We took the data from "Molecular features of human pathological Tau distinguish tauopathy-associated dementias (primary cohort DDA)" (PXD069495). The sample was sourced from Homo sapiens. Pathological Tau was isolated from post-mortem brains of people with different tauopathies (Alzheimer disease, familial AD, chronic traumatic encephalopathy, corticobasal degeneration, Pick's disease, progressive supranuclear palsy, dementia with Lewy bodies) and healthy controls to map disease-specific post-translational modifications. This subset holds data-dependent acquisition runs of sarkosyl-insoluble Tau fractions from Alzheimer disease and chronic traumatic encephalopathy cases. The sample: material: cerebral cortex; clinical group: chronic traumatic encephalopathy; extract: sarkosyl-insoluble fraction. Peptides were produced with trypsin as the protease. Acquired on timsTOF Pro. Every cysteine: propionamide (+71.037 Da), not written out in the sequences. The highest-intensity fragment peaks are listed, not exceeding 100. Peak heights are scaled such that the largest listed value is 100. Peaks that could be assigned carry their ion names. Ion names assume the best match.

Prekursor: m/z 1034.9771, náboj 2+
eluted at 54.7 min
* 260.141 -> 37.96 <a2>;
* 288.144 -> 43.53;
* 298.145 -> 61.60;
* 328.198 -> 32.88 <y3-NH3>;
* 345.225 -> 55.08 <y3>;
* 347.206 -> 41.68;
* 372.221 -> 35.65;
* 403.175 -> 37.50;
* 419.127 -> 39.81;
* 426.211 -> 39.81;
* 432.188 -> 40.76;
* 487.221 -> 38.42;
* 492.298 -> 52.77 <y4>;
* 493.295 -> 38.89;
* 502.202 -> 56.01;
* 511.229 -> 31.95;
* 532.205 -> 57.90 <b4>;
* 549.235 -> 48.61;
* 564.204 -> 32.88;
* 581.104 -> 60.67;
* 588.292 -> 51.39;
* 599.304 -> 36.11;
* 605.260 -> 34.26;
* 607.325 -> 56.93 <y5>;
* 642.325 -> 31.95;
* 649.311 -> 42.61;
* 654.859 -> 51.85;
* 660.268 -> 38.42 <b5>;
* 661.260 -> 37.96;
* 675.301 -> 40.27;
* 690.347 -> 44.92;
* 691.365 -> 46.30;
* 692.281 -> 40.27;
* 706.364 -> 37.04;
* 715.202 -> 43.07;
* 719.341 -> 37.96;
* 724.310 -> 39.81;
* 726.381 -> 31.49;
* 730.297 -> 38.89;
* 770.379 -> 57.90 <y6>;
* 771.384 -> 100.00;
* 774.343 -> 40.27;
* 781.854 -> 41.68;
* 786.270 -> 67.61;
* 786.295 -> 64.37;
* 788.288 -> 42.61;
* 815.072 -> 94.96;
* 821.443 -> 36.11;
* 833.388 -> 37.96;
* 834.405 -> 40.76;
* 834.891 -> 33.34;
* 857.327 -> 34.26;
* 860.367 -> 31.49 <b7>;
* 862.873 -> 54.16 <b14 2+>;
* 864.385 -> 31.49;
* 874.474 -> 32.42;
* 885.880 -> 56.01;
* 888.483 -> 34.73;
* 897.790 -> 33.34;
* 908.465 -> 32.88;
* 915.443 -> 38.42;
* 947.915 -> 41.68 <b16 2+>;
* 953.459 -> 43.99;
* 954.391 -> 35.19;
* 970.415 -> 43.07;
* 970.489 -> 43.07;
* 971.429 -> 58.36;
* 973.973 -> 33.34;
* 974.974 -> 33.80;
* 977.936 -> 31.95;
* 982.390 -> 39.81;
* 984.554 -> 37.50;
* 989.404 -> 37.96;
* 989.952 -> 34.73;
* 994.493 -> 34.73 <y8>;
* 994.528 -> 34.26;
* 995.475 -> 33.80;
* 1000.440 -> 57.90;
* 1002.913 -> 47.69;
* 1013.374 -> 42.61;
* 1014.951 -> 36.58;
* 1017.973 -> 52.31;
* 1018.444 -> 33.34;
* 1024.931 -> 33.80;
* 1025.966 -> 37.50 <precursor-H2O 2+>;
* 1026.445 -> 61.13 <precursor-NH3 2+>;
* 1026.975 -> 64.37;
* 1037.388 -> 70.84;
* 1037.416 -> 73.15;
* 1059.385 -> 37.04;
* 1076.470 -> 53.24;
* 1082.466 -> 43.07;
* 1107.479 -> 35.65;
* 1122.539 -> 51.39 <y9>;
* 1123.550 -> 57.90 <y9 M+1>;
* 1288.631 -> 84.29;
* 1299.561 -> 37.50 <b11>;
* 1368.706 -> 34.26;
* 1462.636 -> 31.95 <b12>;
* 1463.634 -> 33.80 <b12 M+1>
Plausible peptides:
- LCDEQLSSQSHYDFGLR, probability 99%
Modified residues: only the fixed ones | Molecular formula: C88H133N25O31S | Monoisotopic mass: 2067.9320 Da | Explained intensity: 19% | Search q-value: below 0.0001 | Protein: Cytoplasmic dynein 1 heavy chain 1 (DYNC1H1, Q14204) | Location: 2075-2091